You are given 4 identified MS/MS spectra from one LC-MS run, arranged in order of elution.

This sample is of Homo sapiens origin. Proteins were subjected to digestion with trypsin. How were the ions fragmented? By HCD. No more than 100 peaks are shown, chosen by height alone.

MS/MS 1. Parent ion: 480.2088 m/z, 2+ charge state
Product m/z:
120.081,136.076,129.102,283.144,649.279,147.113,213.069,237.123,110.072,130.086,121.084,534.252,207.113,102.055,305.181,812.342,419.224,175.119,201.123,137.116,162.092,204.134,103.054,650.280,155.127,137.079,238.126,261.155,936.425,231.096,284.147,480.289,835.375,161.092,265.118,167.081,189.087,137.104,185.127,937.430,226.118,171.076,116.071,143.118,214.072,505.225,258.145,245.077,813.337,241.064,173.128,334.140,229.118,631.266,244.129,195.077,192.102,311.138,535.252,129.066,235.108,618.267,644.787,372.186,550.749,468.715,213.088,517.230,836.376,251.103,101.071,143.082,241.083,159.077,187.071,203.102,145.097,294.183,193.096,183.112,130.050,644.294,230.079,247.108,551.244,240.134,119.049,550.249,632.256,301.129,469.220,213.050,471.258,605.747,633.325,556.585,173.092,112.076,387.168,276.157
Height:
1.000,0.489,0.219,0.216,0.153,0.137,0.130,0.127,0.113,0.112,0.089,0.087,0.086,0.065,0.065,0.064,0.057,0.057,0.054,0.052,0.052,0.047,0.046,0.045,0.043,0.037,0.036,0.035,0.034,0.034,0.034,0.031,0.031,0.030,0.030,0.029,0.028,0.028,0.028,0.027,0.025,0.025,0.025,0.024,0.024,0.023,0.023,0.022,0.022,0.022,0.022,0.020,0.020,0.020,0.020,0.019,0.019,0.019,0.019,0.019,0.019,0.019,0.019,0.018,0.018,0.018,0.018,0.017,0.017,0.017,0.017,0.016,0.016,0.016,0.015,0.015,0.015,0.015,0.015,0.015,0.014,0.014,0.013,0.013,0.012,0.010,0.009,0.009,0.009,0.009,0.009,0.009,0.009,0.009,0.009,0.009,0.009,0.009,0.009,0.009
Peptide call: FYDN[Deamidated]NTGK
Estimated confidence: fairly high
Annotation: 120.081 Imm-F; 121.084 Imm-F iso1; 129.102 y1-18; 130.086 y1-17; 136.076 Imm-Y; 137.079 Imm-Y iso1; 147.113 y1; 159.077 int TG; 204.134 y2; 283.144 a2; 284.147 a2 iso1; 305.181 y3; 311.138 b2; 419.224 y4; 534.252 y5; 535.252 y5 iso1; 631.266 y6-18; 632.256 y6-17; 649.279 y6; 650.280 y6 iso1; 812.342 y7

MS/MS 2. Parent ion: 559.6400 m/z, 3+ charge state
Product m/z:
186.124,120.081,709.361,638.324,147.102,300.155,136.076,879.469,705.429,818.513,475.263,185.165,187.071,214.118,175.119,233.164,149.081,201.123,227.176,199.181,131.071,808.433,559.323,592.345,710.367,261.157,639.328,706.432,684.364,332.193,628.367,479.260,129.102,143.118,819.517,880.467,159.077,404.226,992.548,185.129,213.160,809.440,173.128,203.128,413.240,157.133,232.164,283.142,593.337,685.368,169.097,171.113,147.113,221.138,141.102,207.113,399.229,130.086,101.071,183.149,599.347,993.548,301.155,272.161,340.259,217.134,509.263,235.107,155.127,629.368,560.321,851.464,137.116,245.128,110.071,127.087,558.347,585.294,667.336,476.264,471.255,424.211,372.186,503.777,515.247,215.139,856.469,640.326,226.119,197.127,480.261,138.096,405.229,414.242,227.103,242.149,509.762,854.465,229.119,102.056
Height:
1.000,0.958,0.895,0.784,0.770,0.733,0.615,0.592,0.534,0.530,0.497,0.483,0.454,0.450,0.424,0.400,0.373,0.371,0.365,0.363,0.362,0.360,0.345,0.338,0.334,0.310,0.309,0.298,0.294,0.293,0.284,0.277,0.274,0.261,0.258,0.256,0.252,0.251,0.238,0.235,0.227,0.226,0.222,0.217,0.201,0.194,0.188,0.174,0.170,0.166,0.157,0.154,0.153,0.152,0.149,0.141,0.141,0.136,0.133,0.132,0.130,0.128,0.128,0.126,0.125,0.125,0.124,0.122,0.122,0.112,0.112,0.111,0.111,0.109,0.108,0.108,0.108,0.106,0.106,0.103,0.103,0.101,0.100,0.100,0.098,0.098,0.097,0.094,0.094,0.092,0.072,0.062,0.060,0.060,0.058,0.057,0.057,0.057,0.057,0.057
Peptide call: NVSLGNVLAVAYATQR isolated at M+1
Estimated confidence: fairly high
Annotation: 101.071 Imm-Q; 136.076 Imm-Y; 175.119 y1; 186.124 a2; 214.118 b2; 242.149 int AVA; 283.142 b3-18; 372.186 int SLGN; 404.226 y3; 405.229 y3 iso1; 471.255 b5; 475.263 y4; 476.264 y4 iso1; 585.294 b6; 638.324 y5; 639.328 y5 iso1; 640.326 y5 iso2; 667.336 b7-17; 684.364 b7; 685.368 b7 iso1; 709.361 y6; 710.367 y6 iso1; 808.433 y7; 809.440 y7 iso1; 851.464 b9-17; 879.469 y8; 880.467 y8 iso1; 992.548 y9; 993.548 y9 iso1

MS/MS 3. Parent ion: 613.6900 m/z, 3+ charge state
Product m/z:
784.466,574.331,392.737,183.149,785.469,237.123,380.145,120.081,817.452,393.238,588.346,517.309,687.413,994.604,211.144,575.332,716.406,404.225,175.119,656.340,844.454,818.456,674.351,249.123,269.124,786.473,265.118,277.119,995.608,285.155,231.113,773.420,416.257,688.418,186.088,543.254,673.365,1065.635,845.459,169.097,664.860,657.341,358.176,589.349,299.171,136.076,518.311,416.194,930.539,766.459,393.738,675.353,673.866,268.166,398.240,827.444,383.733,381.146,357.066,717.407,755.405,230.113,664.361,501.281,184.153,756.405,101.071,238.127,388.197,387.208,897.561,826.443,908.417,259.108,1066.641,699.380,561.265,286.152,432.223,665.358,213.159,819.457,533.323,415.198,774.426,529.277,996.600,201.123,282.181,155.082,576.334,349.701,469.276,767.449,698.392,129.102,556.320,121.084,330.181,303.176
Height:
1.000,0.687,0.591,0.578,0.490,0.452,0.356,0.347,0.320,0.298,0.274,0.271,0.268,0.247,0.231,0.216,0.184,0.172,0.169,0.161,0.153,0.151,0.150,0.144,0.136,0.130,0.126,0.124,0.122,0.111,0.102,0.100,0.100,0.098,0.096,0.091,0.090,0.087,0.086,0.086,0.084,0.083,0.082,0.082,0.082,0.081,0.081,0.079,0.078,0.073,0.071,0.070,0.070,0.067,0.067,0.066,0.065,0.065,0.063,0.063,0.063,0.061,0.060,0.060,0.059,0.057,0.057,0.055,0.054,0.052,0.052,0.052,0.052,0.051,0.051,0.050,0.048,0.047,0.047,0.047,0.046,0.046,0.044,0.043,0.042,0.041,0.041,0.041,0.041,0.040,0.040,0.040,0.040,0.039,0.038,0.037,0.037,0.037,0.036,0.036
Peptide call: EFVGQLVAPLPLGTGALR isolated at M+1
Estimated confidence: fairly high
Annotation: 101.071 Imm-Q; 120.081 Imm-F; 121.084 Imm-F iso1; 169.097 int AP; 175.119 y1; 183.149 int PL-28; 184.153 int PL-28 iso1; 186.088 int GQ; 211.144 int PL; 213.159 int LV; 230.113 int TGA; 249.123 a2; 259.108 b2-18; 268.166 int VAP; 277.119 b2; 282.181 int APL; 285.155 int VGQ; 299.171 int GQL; 358.176 b3-18; 383.733 y8-18^2; 392.737 y8^2; 393.238 y8^2 iso1; 393.738 y8^2 iso2; 398.240 int VGQL; 415.198 b4-18; 416.257 y4; 432.223 int FVGQ; 517.309 y5; 518.311 y5 iso1; 533.323 y11^2; 543.254 b5-18; 556.320 y6-18; 561.265 b5; 574.331 y6; 575.332 y6 iso1; 576.334 y6 iso2; 656.340 b6-18; 657.341 b6-18 iso1; 674.351 b6; 675.353 b6 iso1; 687.413 y7; 688.418 y7 iso1; 755.405 b7-18; 756.405 b7-18 iso1; 766.459 y8-18; 767.449 y8-17; 773.420 b7; 774.426 b7 iso1; 784.466 y8; 785.469 y8 iso1; 786.473 y8 iso2; 826.443 b8-18; 827.444 b8-18 iso1; 844.454 b8; 845.459 b8 iso1; 897.561 y9; 994.604 y10; 995.608 y10 iso1; 1065.635 y11; 1066.641 y11 iso1

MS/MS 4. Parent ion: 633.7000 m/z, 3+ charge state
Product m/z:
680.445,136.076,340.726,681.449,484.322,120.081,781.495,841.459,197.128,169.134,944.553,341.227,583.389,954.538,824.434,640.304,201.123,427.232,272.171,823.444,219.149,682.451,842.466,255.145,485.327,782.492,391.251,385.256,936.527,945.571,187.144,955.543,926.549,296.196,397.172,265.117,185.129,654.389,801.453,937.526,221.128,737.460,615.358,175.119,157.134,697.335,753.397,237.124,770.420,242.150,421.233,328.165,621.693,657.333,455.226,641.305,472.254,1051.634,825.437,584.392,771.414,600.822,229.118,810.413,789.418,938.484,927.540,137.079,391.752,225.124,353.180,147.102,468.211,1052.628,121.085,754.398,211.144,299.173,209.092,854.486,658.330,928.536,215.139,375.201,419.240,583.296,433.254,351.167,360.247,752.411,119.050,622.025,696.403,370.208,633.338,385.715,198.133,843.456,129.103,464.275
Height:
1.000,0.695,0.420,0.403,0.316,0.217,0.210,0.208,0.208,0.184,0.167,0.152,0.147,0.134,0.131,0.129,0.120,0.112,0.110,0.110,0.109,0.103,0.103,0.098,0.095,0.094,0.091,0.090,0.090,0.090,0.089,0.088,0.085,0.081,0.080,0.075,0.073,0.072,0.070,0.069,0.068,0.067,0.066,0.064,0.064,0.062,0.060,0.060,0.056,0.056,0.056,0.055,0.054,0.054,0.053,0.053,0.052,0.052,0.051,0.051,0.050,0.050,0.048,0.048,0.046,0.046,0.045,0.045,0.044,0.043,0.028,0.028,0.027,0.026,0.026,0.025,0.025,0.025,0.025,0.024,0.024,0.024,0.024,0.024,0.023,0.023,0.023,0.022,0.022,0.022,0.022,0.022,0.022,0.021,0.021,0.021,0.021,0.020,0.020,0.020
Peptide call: QPFVQGLALYTPVVLPR isolated at M+1
Estimated confidence: fairly high
Annotation: 120.081 Imm-F; 121.085 Imm-F iso1; 136.076 Imm-Y; 137.079 Imm-Y iso1; 157.134 int LA-28; 169.134 int PV-28; 175.119 y1; 185.129 int LA; 197.128 int PV; 198.133 int PV iso1; 209.092 b2-17; 211.144 int LP; 237.124 int YT-28; 242.150 int GLA; 255.145 y2-17; 265.117 int YT; 272.171 y2; 296.196 int PVV; 299.173 int QGL; 340.726 y6^2; 341.227 y6^2 iso1; 370.208 int QGLA; 375.201 int FVQ; 385.256 y3; 391.251 y7^2; 391.752 y7^2 iso1; 455.226 b4-17; 464.275 y8-17^2; 472.254 b4; 484.322 y4; 485.327 y4 iso1; 583.296 b5-17; 583.389 y5; 584.392 y5 iso1; 640.304 b6-17; 641.305 b6-17 iso1; 657.333 b6; 680.445 y6; 681.449 y6 iso1; 682.451 y6 iso2; 752.411 b7-18; 753.397 b7-17; 754.398 b7-17 iso1; 770.420 b7; 781.495 y7; 782.492 y7 iso1; 823.444 b8-18; 824.434 b8-17; 825.437 b8-17 iso1; 841.459 b8; 842.466 b8 iso1; 926.549 y8-18; 927.540 y8-17; 928.536 y8-17 iso1; 936.527 b9-18; 937.526 b9-18 iso1; 944.553 y8; 954.538 b9; 955.543 b9 iso1